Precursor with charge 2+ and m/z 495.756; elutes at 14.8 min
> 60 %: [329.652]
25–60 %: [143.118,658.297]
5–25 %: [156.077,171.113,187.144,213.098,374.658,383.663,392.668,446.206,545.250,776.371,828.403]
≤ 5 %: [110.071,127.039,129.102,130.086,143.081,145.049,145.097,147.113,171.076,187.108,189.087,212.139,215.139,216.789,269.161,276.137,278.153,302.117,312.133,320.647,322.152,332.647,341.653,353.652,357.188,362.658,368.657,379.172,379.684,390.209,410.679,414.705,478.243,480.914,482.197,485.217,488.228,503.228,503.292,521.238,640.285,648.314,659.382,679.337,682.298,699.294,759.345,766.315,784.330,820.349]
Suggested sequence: TLQNNAAMK
Match confidence: probable
Alternatives: n/a
Elemental formula: C40H71N13O14S
Matched intensity: 11%
Cleavages seen: 4 of 8
Residues the ladder does not order: T1-L2, N4-A7
Assigned peaks:
ion	m/z
a_2	187.144
y_7	776.371
y_1-H2O	129.102
y_7-NH3	759.345
y_1	147.113
y_6	648.314
b_2	215.139
y_2	278.153
y_1-NH3	130.086

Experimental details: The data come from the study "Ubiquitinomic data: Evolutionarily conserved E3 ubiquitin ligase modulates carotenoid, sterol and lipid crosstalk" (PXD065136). The biological material was derived from Phaffia rhodozyma. The sample: strain: CBS 6938; genotype: wild type; material: cells; time: 12 h culture; extract: K-ε-GG ubiquitin remnant peptide enrichment. Digested with trypsin. Run on Q Exactive HF-X, fragmented with HCD.